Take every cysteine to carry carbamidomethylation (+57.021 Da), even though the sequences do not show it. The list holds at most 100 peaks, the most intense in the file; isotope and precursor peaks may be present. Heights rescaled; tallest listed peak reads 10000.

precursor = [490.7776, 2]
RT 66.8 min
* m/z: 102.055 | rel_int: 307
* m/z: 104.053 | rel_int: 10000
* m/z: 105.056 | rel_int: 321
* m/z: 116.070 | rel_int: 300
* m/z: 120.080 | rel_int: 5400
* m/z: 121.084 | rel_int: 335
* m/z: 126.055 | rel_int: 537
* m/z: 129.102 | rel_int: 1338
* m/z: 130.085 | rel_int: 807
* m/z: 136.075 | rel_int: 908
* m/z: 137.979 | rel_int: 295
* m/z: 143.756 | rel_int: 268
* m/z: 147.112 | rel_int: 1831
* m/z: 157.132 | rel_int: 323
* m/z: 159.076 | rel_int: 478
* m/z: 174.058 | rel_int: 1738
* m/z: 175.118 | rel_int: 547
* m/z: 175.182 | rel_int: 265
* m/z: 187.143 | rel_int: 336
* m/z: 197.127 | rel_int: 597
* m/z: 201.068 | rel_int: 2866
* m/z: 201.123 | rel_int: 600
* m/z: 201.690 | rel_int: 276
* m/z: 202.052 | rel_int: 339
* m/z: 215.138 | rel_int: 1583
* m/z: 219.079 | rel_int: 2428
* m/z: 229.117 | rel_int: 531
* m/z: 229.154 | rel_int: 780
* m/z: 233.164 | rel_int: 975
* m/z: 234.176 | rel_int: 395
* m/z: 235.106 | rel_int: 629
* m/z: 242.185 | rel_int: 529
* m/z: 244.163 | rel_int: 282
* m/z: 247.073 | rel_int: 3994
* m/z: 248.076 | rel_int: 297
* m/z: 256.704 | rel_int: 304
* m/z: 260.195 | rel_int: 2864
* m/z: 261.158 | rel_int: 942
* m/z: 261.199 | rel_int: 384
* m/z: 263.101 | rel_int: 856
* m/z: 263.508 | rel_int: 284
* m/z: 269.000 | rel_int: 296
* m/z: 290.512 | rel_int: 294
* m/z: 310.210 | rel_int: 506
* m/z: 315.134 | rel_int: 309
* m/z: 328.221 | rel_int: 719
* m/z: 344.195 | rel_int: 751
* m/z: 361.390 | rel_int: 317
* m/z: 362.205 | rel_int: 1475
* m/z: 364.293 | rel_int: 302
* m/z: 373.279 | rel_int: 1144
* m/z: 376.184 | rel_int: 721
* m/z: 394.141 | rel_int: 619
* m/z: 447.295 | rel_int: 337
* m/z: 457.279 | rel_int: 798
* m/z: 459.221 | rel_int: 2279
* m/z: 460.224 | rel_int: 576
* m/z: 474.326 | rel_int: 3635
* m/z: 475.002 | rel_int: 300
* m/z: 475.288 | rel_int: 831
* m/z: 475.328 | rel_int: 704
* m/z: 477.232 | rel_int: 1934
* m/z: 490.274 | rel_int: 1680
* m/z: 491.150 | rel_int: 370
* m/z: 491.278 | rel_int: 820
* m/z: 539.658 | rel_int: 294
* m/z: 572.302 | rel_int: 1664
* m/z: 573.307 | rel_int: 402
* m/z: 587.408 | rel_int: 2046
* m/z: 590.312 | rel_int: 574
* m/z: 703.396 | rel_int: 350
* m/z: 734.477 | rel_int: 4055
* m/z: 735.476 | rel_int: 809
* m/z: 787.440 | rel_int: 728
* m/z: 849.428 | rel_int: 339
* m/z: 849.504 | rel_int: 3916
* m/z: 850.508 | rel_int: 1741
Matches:
  MDFITLLK	confident
PTMs: none
Chemical formula: C46H77N9O12S
Calculated monoisotopic mass: 979.5412 Da
Error: -0.6 ppm
Intensity explained: 72%
Bond coverage: 7 of 7
Observed mass: 979.541 Da
Peptide ends: one end was not made by the enzyme
Stretches of unproven order: none
Labelled peaks: M immonium 104.05; F immonium 120.08; y6+ 734.48; b2+ 247.07; y7+ 849.50; y4+ 474.33; y2+ 260.20; a2+ 219.08; y5+ 587.41; int. DFIT 477.23; y1+ 147.11; y7+ 13C 850.51; int. IT 215.14; int. FIT 362.21; y1-H2O+ 129.10; y3+ 373.28; int. FI-CO 233.16; int. FI 261.16; int. DF 263.10; int. FITL 475.29; y6+ 13C 735.48; y1-NH3+ 130.09; y4-NH3++ 229.15; int. FIT-H2O 344.20; int. DFI 376.18; int. ITL 328.22; y4+ 13C 475.33; int. DF-CO 235.11; b3+ 394.14; int. IT-H2O 197.13; y2-H2O+ 242.19; int. ITL-H2O 310.21; y2+ 13C 261.20; int. IT-CO 187.14; F immonium 13C 121.08; M immonium 13C 105.06; b2+ 13C 248.08

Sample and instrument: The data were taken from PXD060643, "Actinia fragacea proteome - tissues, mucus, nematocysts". Sample from Actinia fragacea. Sample conditions: extract: SDT buffer protein extract, trypsin digest. Digested with trypsin. Mass spectrometer used: Q Exactive HF.